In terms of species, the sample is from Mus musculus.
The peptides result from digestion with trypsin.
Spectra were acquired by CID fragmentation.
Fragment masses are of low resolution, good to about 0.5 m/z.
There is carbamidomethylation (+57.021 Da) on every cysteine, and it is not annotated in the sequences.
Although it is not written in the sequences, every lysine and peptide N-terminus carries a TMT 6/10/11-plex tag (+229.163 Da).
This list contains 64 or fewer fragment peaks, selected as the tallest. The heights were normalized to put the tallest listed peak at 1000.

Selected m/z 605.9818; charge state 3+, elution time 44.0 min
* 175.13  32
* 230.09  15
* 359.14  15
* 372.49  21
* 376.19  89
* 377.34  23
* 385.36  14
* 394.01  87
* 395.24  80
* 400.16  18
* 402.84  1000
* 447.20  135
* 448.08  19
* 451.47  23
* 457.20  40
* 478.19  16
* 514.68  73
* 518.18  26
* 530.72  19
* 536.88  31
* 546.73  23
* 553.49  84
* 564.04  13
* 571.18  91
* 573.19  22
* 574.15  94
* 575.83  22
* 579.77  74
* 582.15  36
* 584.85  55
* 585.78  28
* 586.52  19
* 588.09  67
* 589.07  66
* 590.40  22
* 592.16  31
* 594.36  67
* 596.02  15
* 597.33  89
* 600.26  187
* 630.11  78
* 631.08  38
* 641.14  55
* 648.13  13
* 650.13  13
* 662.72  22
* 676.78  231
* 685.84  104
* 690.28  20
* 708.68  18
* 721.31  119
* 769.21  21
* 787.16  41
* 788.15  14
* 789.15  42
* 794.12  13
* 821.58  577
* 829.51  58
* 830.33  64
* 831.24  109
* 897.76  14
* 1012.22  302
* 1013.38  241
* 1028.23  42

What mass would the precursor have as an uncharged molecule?
1814.924 Da, the result of (m/z minus 1.00728) times 3.

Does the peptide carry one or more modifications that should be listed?
Nope.

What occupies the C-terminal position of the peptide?
R, arginine.

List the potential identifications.
1. GLGPSQQDPNRFDR | 99%

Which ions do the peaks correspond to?
m/z 402.84: y6 2+
m/z 821.58: b13 2+
m/z 1012.22: b8
m/z 1013.38: b8 13C
m/z 600.26: p-H2O 3+
m/z 457.20: b3
m/z 175.13: y1